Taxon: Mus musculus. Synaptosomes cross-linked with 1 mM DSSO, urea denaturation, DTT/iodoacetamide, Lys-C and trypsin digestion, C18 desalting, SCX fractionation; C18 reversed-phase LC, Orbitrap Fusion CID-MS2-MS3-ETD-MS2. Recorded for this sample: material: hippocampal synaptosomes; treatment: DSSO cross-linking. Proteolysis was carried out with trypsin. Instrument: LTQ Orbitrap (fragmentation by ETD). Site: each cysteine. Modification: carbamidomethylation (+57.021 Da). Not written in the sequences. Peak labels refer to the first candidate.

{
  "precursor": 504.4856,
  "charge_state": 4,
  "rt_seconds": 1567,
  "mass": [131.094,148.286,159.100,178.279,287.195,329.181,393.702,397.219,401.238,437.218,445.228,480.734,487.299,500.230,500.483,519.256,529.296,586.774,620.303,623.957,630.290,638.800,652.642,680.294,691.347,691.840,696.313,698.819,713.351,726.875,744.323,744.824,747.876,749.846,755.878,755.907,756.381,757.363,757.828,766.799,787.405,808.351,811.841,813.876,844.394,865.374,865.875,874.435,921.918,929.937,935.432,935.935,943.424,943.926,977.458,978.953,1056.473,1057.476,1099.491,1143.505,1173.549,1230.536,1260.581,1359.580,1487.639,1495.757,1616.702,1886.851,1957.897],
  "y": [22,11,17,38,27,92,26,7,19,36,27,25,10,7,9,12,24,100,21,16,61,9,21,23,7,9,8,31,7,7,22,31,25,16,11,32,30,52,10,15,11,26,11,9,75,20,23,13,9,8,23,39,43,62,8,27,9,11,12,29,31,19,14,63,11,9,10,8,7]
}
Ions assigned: 131.09 is z1 | 287.20 is z2 | 329.18 is z5++ | 393.70 is z6++ | 401.24 is z3 | 437.22 is z7++ | 480.73 is z8++ | 519.26 is c4 | 529.30 is z4 | 586.77 is z10++ | 620.30 is c5 | 623.96 is z16+++ | 630.29 is z11++ | 680.29 is c12++ | 698.82 is z12++ | 744.32 is c13++ | 744.82 is c13++ isotope | 757.36 is c6 | 787.41 is z6+H | 808.35 is c14++ | 844.39 is c7 | 865.37 is c15++ | 865.88 is c15++ isotope | 874.44 is z7+H | 935.43 is z16++ | 935.94 is z16++ isotope | 943.42 is c16++ | 943.93 is c16++ isotope | 1056.47 is c9 | 1057.48 is c9 isotope | 1143.51 is c10 | 1173.55 is z10+H | 1230.54 is c11 | 1260.58 is z11+H | 1359.58 is c12 | 1487.64 is c13
Best candidate: EFPQTHSDPSSEQQNRK, 99%
PTMs: none | Precursor error: -0.4 ppm | Matched intensity: 72% | Backbone bonds with an ion: 13 of 16 | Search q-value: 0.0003 | From protein: Glucocorticoid receptor (Nr3c1, P06537) | Species: Mus musculus | Neutral mass: 2013.913 Da | Order taken from the database: F2-Q4, D8-P9